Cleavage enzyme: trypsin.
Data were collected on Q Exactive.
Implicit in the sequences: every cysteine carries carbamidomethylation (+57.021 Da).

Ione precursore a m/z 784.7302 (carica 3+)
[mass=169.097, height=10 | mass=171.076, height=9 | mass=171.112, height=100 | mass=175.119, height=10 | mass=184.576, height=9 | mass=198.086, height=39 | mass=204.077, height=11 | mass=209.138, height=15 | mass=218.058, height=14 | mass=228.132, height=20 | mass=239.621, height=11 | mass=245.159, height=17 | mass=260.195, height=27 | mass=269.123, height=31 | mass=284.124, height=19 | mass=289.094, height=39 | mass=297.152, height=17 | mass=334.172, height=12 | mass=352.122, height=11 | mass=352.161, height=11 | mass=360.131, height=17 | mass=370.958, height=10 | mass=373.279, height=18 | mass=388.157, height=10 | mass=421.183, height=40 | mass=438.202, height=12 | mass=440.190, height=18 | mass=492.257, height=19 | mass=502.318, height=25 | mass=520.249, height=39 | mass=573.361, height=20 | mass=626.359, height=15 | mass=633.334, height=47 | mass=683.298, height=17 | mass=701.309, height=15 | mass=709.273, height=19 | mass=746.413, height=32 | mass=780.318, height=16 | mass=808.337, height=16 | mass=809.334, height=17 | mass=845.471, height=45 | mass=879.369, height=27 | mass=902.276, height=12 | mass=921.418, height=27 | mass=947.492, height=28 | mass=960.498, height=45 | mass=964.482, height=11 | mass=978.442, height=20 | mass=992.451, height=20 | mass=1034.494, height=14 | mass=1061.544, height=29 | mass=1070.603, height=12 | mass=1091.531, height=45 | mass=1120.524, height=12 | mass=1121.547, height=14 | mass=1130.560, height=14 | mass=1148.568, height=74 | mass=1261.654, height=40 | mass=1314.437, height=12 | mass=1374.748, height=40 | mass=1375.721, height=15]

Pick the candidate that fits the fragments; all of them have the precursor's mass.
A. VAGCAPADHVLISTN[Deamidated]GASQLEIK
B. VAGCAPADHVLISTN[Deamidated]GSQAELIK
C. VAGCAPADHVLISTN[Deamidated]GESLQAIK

Answer: B

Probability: 99%
Annotated peaks: int. AP at 169.097, b2 at 171.112, int. GC at 218.058, b3 at 228.132, y2 at 260.195, int. PAD at 284.124, int. AGC at 289.094, int. DHV at 352.161, int. AGCA at 360.131, y3 at 373.279, b4 at 388.157, int. PADH at 421.183, b9 2+ at 440.190, y4 at 502.318, int. PADHV at 520.249, y5 at 573.361, int. PADHVL at 633.334, y8 at 845.471, b9 at 879.369, y18 2+ at 947.492, y9 at 960.498, b10 at 978.442, y10 at 1061.544, b11 at 1091.531, y11-H2O at 1130.560, y11 at 1148.568, y12 at 1261.654, y13 at 1374.748